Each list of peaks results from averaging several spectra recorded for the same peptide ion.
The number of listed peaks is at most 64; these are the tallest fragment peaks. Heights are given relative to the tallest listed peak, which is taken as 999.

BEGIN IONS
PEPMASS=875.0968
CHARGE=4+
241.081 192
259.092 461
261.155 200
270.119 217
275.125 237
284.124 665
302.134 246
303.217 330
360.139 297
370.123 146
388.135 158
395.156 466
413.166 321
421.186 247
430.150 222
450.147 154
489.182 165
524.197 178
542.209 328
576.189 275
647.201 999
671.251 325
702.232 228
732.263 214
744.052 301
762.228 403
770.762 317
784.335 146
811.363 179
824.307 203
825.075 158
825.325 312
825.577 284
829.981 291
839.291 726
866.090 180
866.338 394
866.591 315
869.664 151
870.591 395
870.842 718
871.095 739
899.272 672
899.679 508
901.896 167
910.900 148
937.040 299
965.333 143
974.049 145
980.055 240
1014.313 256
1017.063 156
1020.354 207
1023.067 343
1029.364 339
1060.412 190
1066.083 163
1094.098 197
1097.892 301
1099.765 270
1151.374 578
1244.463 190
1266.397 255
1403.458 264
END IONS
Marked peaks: 241.081 (int. EE-H2O), 259.092 (int. EE), 270.119 (y3), 275.125 (int. HH), 284.124 (b3-H2O), 302.134 (b3), 360.139 (int. TEE), 370.123 (int. EEE-H2O), 388.135 (int. EEE), 413.166 (b4-H2O), 430.150 (y4), 450.147 (y8++), 489.182 (int. TEEE), 542.209 (b5-H2O), 576.189 (y10++), 647.201 (y6), 671.251 (b6-H2O), 702.232 (y12++), 732.263 (y19+++), 762.228 (y7), 770.762 (y13++), 784.335 (b7-H2O), 825.075 (y29++++), 825.325 (y29++++ isotope), 825.577 (y29++++ 2nd isotope), 829.981 (y22+++), 839.291 (y14++), 870.591 (parent-H2O++++), 870.842 (parent-NH3++++), 871.095 (parent-NH3++++ isotope), 901.896 (b17-H2O++), 910.900 (b17++), 937.040 (y25+++), 965.333 (y16++), 980.055 (y26+++), 1014.313 (y9), 1020.354 (y18-H2O++), 1023.067 (y27+++), 1029.364 (y18++), 1066.083 (y28+++), 1097.892 (y19++), 1099.765 (y29+++), 1151.374 (y10), 1244.463 (y22++), 1266.397 (y11), 1403.458 (y12)
Candidate: EATEEELAHGHVHGAHDHHHDHDHDGC(+57.02)C(+57.02)GGH
Confidence: 99%
Matched intensity: 74%; Backbone bonds with an ion: 20 of 30; Protein: FKBP-type peptidyl-prolyl cis-trans isomerase SlyD (slyD, P0A9K9); Taxon: Escherichia coli; Stretches of unproven order: E1-A2, L7-H9, G10-V12, G14-A15, H16-D17, G26-C27, G29-H31

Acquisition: organism=Escherichia coli. Peptide fragmentation: HCD.